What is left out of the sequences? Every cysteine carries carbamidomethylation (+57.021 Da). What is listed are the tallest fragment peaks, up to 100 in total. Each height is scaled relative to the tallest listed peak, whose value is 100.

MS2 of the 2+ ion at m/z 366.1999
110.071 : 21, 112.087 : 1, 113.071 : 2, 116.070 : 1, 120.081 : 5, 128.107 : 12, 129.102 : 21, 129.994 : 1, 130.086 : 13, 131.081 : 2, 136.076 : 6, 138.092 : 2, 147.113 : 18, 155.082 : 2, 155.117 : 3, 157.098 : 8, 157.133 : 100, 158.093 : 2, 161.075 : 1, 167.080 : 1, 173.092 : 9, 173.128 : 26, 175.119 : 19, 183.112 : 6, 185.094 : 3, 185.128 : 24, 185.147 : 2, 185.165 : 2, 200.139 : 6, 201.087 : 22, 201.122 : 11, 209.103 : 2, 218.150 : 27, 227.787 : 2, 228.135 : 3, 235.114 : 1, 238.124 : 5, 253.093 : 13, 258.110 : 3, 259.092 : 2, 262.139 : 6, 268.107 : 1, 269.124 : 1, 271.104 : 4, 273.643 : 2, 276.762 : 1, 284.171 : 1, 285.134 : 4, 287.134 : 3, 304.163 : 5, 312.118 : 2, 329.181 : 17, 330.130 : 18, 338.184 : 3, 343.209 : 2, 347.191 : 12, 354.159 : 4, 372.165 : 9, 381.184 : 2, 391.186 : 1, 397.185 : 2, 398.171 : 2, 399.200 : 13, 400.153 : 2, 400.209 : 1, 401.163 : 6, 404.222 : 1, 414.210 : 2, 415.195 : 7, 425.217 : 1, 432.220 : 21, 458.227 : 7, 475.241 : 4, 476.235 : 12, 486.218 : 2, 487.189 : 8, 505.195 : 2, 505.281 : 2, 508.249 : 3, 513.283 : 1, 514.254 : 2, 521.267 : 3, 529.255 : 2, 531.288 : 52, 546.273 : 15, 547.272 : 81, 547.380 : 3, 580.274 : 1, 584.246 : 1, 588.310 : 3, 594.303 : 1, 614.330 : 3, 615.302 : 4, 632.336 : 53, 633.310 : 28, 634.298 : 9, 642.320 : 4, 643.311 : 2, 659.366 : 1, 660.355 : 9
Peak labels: y1 +K = 147.113 | y2 +A = 218.150 | y3 +E = 347.191 | y4 +E = 476.235 | y5 +A = 547.272 | y6 +L = 660.355 | b2 +AL = 185.128 | b5 +AEE = 514.254 | y1-H2O = 129.102 | y1-NH3 = 130.086 | y2-H2O = 200.139 | y2-NH3 = 201.122 | y3-H2O = 329.181 | y4-H2O = 458.227 | a2 = 157.133 | internal AEE-H2O = 312.118 | internal AEE = 330.130
Sequences that fit: {"ALAEEAK": 0.99}
Modified residues: none
Calculated mass: 730.3861 Da
Measured neutral mass: 730.385 Da
Order not shown by the fragments: none

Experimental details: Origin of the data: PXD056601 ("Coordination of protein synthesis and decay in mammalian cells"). Sample from Mus musculus. Digested with trypsin. Acquired on Orbitrap Exploris 480 with HCD.